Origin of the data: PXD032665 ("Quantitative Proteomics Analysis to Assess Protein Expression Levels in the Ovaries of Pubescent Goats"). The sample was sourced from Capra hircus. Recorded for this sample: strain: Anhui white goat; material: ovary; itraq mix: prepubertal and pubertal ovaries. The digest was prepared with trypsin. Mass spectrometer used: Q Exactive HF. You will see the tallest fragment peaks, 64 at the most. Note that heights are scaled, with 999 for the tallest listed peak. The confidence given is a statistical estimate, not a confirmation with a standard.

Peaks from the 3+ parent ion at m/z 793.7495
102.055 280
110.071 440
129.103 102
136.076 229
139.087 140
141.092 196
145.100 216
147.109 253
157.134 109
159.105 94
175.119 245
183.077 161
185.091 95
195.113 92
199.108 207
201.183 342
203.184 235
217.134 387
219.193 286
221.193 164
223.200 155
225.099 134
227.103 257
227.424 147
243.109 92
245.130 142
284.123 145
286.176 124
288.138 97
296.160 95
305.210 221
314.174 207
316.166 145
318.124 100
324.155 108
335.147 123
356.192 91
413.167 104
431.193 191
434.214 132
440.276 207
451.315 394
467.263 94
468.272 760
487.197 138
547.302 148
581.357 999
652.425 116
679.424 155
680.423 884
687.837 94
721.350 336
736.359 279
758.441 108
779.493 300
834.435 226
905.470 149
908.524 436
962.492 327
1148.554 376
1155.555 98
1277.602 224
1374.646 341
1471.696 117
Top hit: [+304.2054]-YLVVEPPEGEGALC[+71.0371]LVC[+57.0215]R
ID confidence: 90%
Modified residues: an iTRAQ 8-plex tag on the N-terminus, propionamide on C14 and carbamidomethylation on C17 | Formula: C98[13C]7H171N26[15N]O31S2 | Precursor mass error: -0.6 ppm | Cleavages seen: 16 of 17 | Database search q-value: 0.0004 | Species: Capra hircus | Neutral mass: 2378.227 Da | Order not shown by the fragments: G9-E10
Identified fragments:
m/z 102.055: imm. E
m/z 136.076: imm. Y
m/z 175.119: y1
m/z 195.113: internal PP
m/z 199.108: internal EP-CO
m/z 227.103: internal EP
m/z 284.123: internal PEG
m/z 288.138: internal LC[+71.0371]
m/z 305.210: tag ion
m/z 318.124: y2-NH3
m/z 324.155: internal EPP
m/z 335.147: y2
m/z 413.167: internal PEGE
m/z 434.214: y3
m/z 440.276: a1
m/z 468.272: b1
m/z 547.302: y4
m/z 581.357: b2
m/z 652.425: a3
m/z 680.423: b3
m/z 687.837: y12²⁺
m/z 721.350: y5
m/z 736.359: y13²⁺
m/z 779.493: b4
m/z 834.435: y6
m/z 905.470: y7
m/z 908.524: b5
m/z 962.492: y8
m/z 1148.554: y10
m/z 1277.602: y11
m/z 1374.646: y12
m/z 1471.696: y13